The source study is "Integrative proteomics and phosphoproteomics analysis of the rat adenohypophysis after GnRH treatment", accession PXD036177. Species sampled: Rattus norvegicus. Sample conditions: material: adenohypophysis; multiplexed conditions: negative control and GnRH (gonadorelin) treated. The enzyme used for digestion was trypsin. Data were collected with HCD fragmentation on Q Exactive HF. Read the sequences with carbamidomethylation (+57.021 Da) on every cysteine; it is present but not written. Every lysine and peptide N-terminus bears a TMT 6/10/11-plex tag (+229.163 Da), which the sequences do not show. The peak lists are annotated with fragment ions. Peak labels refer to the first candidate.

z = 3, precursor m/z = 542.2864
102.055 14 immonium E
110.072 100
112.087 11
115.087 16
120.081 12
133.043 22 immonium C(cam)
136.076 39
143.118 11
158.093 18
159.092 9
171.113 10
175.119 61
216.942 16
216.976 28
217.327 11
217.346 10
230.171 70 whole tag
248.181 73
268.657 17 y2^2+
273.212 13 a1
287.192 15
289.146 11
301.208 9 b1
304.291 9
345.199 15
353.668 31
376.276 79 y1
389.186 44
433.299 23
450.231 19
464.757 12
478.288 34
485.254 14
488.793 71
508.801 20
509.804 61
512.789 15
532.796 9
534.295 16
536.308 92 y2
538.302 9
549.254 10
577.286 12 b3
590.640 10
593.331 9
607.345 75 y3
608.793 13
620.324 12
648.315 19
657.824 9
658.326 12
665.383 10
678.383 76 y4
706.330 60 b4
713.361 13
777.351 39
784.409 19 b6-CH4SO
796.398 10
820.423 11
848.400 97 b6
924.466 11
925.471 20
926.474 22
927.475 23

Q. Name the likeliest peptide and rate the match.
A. AEM(ox)EAAVAACK
ID confidence: confident, 99%

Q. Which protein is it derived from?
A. Methylmalonate-semialdehyde/malonate-semialdehyde dehydrogenase [acylating], mitochondrial (Aldh6a1, Q02253), residues 77 to 87.

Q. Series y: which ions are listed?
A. y1, y2, y3 and y4.